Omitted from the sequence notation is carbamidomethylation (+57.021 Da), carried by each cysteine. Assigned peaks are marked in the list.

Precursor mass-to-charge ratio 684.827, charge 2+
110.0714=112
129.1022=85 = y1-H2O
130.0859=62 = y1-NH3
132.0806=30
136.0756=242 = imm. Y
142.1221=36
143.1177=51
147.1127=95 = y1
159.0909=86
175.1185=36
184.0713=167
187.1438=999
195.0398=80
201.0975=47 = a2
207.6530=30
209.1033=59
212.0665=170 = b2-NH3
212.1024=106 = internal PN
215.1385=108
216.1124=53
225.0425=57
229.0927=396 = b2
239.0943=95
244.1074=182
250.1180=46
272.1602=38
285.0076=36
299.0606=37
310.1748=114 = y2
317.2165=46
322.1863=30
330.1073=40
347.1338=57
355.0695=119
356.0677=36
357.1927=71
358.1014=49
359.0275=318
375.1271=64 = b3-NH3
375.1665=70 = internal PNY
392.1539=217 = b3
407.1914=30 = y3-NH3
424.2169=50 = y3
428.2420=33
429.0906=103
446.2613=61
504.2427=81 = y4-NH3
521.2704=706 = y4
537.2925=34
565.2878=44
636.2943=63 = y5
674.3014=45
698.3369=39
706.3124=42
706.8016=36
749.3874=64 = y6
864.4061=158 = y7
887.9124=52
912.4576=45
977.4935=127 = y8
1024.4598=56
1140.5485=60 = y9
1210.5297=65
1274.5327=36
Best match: NNYLDLDPNYK (almost certain, 99%)
Modified residues: none
Elemental formula: C61H89N15O21
Theoretical neutral mass: 1367.6357 Da
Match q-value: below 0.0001
Precursor neutral mass: 1367.639 Da
Stretches of unproven order: none

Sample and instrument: Protein digestion was performed with trypsin. Fragment spectra were generated by HCD and measured on Q Exactive.